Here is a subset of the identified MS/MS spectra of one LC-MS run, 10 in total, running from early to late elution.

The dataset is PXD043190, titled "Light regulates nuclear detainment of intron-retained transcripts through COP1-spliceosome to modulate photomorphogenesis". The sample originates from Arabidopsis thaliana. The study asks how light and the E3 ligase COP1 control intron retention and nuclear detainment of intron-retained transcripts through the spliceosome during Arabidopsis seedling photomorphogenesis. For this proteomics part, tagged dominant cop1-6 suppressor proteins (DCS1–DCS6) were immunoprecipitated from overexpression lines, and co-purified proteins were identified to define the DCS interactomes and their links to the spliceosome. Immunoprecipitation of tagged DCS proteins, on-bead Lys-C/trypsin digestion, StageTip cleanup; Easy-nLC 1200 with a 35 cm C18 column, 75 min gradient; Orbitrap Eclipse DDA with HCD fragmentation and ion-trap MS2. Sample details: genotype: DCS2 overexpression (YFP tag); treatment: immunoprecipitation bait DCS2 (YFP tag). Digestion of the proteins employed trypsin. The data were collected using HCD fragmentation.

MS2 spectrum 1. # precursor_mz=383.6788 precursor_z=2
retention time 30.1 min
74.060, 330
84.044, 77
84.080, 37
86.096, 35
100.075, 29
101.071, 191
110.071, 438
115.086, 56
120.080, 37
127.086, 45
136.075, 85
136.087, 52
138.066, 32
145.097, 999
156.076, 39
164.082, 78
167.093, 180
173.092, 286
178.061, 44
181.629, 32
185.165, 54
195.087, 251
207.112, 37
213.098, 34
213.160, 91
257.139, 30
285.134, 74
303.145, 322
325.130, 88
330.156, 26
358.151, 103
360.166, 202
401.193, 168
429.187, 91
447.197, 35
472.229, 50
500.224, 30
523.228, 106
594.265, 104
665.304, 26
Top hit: TAAYGHF 0.98
Modifications: none; Measured neutral mass: 765.343 Da; Stretches of unproven order: H6-F7
Fragment annotation: 303.145 = y(2) | 360.166 = y(3) | 523.228 = y(4) | 594.265 = y(5) | 665.304 = y(6) | 173.092 = b(2) | 285.134 = y(2)-H2O | 74.060 = a(1) | 145.097 = a(2) | 167.093 = int. GH-CO | 195.087 = int. GH | 358.151 = int. YGH | 429.187 = int. AYGH | 110.071 = H immonium | 120.080 = F immonium | 136.075 = Y immonium

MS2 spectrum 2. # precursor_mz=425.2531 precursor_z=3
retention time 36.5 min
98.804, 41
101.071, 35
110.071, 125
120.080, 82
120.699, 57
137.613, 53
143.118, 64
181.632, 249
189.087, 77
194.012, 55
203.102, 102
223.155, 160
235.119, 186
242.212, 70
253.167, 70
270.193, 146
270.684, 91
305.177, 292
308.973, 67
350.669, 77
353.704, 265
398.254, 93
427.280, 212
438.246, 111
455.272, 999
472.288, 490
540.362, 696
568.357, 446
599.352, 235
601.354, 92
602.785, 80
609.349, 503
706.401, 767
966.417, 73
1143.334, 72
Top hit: RIQGIPHLRPS 0.99
Modifications: none; Measured neutral mass: 1272.737 Da; Stretches of unproven order: R1-I2, L8-R9, P10-S11
Fragment annotation: 203.102 = y(2) | 472.288 = y(4) | 609.349 = y(5) | 305.177 = y(5)(2+) | 706.401 = y(6) | 353.704 = y(6)(2+) | 270.193 = b(2) | 398.254 = b(3) | 455.272 = b(4) | 568.357 = b(5) | 253.167 = b(2)-NH3 | 438.246 = b(4)-NH3 | 427.280 = a(4) | 540.362 = a(5) | 235.119 = int. PH | 601.354 = int. PHLRP | 101.071 = Q immonium | 110.071 = H immonium

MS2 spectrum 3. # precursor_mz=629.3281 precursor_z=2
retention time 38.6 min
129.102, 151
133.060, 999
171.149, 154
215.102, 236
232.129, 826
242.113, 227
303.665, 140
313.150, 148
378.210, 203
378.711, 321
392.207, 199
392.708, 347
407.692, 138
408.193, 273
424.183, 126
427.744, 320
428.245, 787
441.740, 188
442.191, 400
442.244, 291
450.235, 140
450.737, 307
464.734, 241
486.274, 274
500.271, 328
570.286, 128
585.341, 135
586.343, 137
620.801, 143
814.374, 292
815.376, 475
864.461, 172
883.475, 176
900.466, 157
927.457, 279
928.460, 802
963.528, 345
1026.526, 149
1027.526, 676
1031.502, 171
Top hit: SGPAEKPM(+15.99)IVVN 0.99
Modifications: oxidation on M8; Measured neutral mass: 1256.642 Da; Stretches of unproven order: S1-P3, P7-M8
Fragment annotation: 133.060 = y(1) | 232.129 = y(2) | 242.113 = b(3) | 313.150 = b(4) | 442.191 = b(5) | 570.286 = b(6) | 814.374 = b(8) | 407.692 = b(8)(2+) | 927.457 = b(9) | 1026.526 = b(10) | 215.102 = y(2)-NH3 | 424.183 = b(5)-H2O | 486.274 = int. KPM(+15.99)I

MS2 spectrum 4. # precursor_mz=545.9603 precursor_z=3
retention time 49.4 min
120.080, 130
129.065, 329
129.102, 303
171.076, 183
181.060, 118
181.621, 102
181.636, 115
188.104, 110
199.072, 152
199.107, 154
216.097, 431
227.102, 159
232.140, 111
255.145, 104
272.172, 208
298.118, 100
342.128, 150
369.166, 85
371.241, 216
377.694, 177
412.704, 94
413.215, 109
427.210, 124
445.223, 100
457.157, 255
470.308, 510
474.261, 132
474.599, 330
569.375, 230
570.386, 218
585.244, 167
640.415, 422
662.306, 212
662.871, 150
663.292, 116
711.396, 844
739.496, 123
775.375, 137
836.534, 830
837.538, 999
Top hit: TNPEDDKPVAVVVPR 0.99
Modifications: none; Measured neutral mass: 1634.859 Da; Stretches of unproven order: T1-N2, P3-K7, P8-V9, P14-R15
Fragment annotation: 272.172 = y(2) | 371.241 = y(3) | 470.308 = y(4) | 569.375 = y(5) | 640.415 = y(6) | 836.534 = y(8) | 474.261 = y(13)(3+) | 216.097 = b(2) | 255.145 = y(2)-NH3 | 199.072 = b(2)-NH3 | 188.104 = a(2) | 342.128 = int. PED | 457.157 = int. PEDD

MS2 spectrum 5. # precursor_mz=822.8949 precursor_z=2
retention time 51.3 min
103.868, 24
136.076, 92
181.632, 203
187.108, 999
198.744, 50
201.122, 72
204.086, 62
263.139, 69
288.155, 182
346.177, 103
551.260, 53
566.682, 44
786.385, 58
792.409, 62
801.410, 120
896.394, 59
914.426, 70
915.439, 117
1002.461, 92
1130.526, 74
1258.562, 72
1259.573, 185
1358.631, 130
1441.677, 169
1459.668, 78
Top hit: YSIVADHQSQEVTPA 0.90
Modifications: none; Measured neutral mass: 1643.775 Da; Stretches of unproven order: Y1-H7, S9-E11, P14-A15
Fragment annotation: 187.108 = y(2) | 288.155 = y(3) | 786.385 = b(7) | 914.426 = b(8) | 1258.562 = b(11) | 346.177 = b(3)-H2O | 1441.677 = b(13)-NH3 | 201.122 = int. SI | 136.076 = Y immonium

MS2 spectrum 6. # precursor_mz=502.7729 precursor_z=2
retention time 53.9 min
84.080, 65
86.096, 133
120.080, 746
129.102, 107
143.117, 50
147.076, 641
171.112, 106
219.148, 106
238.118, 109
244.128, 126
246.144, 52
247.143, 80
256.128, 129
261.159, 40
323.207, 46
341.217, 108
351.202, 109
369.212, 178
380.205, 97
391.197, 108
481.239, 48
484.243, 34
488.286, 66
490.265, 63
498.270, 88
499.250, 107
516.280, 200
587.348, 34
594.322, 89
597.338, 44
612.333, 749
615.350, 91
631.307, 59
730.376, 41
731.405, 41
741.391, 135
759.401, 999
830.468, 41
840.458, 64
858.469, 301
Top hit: KDPGTIFVAG 0.99
Modifications: none; Measured neutral mass: 1003.531 Da; Stretches of unproven order: K1-D2, P3-T5, A9-G10
Fragment annotation: 147.076 = y(2) | 246.144 = y(3) | 244.128 = b(2) | 499.250 = b(5) | 612.333 = b(6) | 759.401 = b(7) | 380.205 = b(7)(2+) | 858.469 = b(8) | 481.239 = b(5)-H2O | 594.322 = b(6)-H2O | 741.391 = b(7)-H2O | 840.458 = b(8)-H2O | 731.405 = a(7) | 143.117 = int. VA-CO | 171.112 = int. VA | 219.148 = int. FV-CO | 238.118 = int. PGT-H2O | 247.143 = int. FV | 256.128 = int. PGT | 261.159 = int. IF | 369.212 = int. PGTI | 516.280 = int. PGTIF | 615.350 = int. PGTIFV | 84.080 = K-NH3 immonium | 86.096 = L/I immonium | 120.080 = F immonium

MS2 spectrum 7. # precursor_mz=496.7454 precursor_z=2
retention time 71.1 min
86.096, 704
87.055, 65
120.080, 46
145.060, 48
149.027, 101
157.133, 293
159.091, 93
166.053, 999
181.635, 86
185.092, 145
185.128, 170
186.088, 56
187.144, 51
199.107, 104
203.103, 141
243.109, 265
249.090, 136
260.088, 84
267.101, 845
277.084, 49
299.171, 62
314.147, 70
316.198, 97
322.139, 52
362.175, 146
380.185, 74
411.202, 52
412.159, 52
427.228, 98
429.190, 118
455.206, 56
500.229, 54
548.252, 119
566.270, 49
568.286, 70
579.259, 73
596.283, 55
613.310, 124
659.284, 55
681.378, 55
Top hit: LANQWLTM(+15.99) 0.99
Modifications: oxidation on M8; Measured neutral mass: 991.476 Da; Stretches of unproven order: L1-A2
Fragment annotation: 166.053 = y(1) | 267.101 = y(2) | 380.185 = y(3) | 566.270 = y(4) | 185.128 = b(2) | 299.171 = b(3) | 427.228 = b(4) | 613.310 = b(5) | 203.103 = y(2)-CH4SO | 249.090 = y(2)-H2O | 362.175 = y(3)-H2O | 548.252 = y(4)-H2O | 596.283 = b(5)-NH3 | 157.133 = a(2) | 186.088 = int. AN | 243.109 = int. NQ | 314.147 = int. ANQ | 429.190 = int. NQW | 500.229 = int. ANQW | 86.096 = L/I immonium | 87.055 = N immonium | 159.091 = W immonium

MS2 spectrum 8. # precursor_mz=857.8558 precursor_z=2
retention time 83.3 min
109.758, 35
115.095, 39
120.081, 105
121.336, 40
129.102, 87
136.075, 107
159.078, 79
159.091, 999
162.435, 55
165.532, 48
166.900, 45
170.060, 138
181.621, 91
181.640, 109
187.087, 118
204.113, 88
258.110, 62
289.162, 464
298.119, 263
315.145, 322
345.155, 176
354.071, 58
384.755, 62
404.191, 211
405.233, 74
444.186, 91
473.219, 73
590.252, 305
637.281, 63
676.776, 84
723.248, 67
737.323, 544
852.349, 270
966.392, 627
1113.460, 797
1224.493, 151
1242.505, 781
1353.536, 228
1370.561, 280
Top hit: SAWQEFNDFGEDGGR 0.99
Modifications: none; Measured neutral mass: 1713.697 Da; Stretches of unproven order: S1-A2, G10-E11, G13-R15
Fragment annotation: 289.162 = y(3) | 404.191 = y(4) | 590.252 = y(6) | 737.323 = y(7) | 852.349 = y(8) | 966.392 = y(9) | 1113.460 = y(10) | 1242.505 = y(11) | 1370.561 = y(12) | 159.078 = b(2) | 345.155 = b(3) | 473.219 = b(4) | 1224.493 = y(11)-H2O | 1353.536 = y(12)-NH3 | 676.776 = y(12)-H2O(2+) | 258.110 = int. QE | 315.145 = int. WQ | 444.186 = int. WQE | 120.081 = F immonium | 159.091 = W immonium

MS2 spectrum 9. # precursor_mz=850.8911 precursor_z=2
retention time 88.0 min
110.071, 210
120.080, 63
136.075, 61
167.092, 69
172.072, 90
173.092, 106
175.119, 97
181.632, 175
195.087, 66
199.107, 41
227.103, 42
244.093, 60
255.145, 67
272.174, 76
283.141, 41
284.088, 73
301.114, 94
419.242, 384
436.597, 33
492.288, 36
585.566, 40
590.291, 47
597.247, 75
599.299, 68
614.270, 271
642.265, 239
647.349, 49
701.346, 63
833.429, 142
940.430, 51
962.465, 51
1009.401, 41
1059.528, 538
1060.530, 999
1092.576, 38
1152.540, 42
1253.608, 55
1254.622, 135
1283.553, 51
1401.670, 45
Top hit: GNEFGHPEWIDFPR 0.99
Modifications: none; Measured neutral mass: 1699.768 Da; Stretches of unproven order: G1-N2, G5-H6, I10-D11
Fragment annotation: 175.119 = y(1) | 272.174 = y(2) | 419.242 = y(3) | 647.349 = y(5) | 833.429 = y(6) | 962.465 = y(7) | 1059.528 = y(8) | 1253.608 = y(10) | 172.072 = b(2) | 301.114 = b(3) | 642.265 = b(6) | 255.145 = y(2)-NH3 | 590.291 = y(9)-NH3(2+) | 284.088 = b(3)-NH3 | 614.270 = a(6) | 167.092 = int. GH-CO | 195.087 = int. GH | 199.107 = int. PE-CO | 227.103 = int. PE | 244.093 = int. NE | 110.071 = H immonium | 120.080 = F immonium

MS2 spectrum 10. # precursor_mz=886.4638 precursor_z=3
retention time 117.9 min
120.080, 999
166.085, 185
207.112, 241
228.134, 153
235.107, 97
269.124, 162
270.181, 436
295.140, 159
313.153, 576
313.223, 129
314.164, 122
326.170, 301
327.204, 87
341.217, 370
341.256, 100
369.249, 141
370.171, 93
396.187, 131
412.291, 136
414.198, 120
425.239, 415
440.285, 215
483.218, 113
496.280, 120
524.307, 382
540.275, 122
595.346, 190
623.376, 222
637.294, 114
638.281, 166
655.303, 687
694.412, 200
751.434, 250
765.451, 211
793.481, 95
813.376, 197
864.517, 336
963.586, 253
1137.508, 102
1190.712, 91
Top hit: VGLVAPIDVVVQPGNTGLDPSQTSFF 0.90
Modifications: none; Measured neutral mass: 2656.370 Da; Stretches of unproven order: V1-L3, P6-D8, V11-Q12, P13-D19, P20-S24
Fragment annotation: 166.085 = y(1) | 313.153 = y(2) | 813.376 = y(7) | 270.181 = b(3) | 369.249 = b(4) | 440.285 = b(5) | 765.451 = b(8) | 864.517 = b(9) | 963.586 = b(10) | 1190.712 = b(12) | 483.218 = y(4)-H2O | 341.256 = a(4) | 412.291 = a(5) | 207.112 = int. SF-CO | 228.134 = int. VQ | 235.107 = int. SF | 269.124 = int. PGN | 326.170 = int. PID | 327.204 = int. VVQ | 341.217 = int. GLVA | 370.171 = int. PGNT | 414.198 = int. PSQT | 425.239 = int. PIDV | 524.307 = int. PIDVV | 540.275 = int. PGNTGL | 623.376 = int. PIDVVV | 120.080 = F immonium